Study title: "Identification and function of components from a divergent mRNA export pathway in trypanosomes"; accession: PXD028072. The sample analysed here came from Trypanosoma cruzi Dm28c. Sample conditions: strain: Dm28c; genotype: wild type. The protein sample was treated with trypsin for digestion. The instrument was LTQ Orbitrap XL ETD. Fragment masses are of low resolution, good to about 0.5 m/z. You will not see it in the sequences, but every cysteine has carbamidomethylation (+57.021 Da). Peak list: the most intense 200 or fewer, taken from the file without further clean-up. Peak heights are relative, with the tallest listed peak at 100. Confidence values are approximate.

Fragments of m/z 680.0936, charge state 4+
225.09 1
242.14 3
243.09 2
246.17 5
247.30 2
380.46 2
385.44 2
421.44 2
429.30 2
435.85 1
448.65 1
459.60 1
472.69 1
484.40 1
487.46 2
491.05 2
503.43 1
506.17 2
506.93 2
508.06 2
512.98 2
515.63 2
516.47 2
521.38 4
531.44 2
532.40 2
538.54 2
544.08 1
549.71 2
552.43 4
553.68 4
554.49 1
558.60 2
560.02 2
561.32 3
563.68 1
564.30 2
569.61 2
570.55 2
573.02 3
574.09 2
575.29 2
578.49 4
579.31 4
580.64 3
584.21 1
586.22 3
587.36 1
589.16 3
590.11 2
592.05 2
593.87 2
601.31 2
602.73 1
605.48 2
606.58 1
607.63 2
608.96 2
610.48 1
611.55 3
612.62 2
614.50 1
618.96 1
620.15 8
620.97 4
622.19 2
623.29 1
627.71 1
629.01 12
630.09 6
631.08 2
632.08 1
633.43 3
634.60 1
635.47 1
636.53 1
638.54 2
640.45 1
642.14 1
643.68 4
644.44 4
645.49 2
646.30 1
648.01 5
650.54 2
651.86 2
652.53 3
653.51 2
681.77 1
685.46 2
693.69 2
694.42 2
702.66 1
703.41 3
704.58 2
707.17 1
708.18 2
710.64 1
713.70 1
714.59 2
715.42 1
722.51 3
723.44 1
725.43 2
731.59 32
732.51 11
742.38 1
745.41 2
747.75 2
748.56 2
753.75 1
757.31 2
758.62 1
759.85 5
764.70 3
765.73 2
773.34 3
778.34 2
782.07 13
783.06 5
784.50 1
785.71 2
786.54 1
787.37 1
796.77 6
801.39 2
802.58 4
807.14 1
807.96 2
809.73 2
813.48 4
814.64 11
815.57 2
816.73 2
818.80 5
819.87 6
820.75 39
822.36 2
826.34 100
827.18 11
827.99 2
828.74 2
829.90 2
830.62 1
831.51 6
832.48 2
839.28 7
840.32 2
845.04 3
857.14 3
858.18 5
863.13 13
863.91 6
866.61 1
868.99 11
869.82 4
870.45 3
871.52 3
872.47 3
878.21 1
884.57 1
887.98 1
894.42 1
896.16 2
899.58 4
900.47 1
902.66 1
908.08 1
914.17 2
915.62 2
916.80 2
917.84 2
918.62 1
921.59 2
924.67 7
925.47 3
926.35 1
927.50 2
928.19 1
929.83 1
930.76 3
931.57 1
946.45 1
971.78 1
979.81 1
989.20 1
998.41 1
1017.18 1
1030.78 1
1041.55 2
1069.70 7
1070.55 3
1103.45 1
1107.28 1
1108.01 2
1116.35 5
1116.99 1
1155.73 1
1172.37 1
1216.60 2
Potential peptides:
  LQAEHYQGNNTFGIDVVKGDVADVK (confidence 99%)
Precursor error: -0.1 ppm; Matched intensity: 32%; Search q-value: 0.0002; Protein: CCT-beta (TCDM_04540, V5BL37); Position in protein: 464-488; Species: Trypanosoma cruzi; Order not fixed by the main ion series: A3-H5, Y6-Q7, G8-N10, F12-V17, G19-D23, V24-K25
Peak annotations:
246.17 y(2)
703.41 y(7)
831.51 y(8)
731.59 y(14)^2
782.07 y(15)^2
826.34 y(23)^3
868.99 y(24)^3
242.14 b(2)
579.31 b(5)
870.45 b(7)
629.01 b(11)^2
813.48 y(8)-H2O
561.32 b(5)-H2O
863.13 y(24)-H2O^3 or y(24)-NH3^3
704.58 y(7) M+1
832.48 y(8) M+1